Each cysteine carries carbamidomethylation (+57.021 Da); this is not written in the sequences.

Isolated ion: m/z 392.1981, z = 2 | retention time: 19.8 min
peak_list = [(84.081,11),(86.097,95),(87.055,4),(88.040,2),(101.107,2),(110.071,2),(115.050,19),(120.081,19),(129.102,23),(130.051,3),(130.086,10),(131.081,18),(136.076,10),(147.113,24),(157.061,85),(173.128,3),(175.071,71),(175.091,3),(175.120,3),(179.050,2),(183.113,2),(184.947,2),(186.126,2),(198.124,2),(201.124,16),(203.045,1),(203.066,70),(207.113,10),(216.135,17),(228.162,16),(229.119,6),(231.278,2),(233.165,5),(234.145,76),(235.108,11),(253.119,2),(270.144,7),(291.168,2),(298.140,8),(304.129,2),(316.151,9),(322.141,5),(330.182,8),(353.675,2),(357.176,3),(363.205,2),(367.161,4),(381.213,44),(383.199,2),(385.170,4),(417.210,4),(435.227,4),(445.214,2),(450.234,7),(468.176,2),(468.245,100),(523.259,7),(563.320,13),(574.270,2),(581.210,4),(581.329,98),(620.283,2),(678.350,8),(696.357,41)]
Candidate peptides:
1) SDLSFSK - 99%
Calculated mass: 782.3810 Da | Precursor mass error: +0.8 ppm | Matched intensity: 78% | Cleavages seen: 6 of 6 | Protein's organism: Equus caballus | Observed mass: 782.382 Da | Order taken from the database: none
Annotated peaks:
* 468.245 = y4
* 581.329 = y5
* 86.097 = imm L/I
* 234.145 = y2
* 175.071 = a2
* 203.066 = b2
* 381.213 = y3
* 696.357 = y6
* 147.113 = y1
* 129.102 = y1-18
* 120.081 = imm F
* 216.135 = y2-18
* 201.124 = LS internal
* 563.320 = y5-18
* 235.108 = SF internal
* 84.081 = imm K-17
* 130.086 = y1-17
* 207.113 = SF-28 internal
* 316.151 = b3
* 298.140 = b3-18
* 678.350 = y6-18
* 450.234 = y4-18
* 229.119 = DL internal
* 322.141 = SFS internal
* 385.170 = b4-18
* 435.227 = LSFS internal
* 173.128 = LS-28 internal
* 88.040 = imm D
* 304.129 = SFS-18 internal
* 363.205 = y3-18
* 101.107 = imm K
* 183.113 = LS-18 internal
* 291.168 = y5(2+)

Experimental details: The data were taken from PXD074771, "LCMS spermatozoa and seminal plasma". The sample material stems from Equus caballus. Sample details: material: spermatozoa (semen pellet). Protein cleavage by trypsin. Instrument = Q Exactive HF; fragmentation = HCD.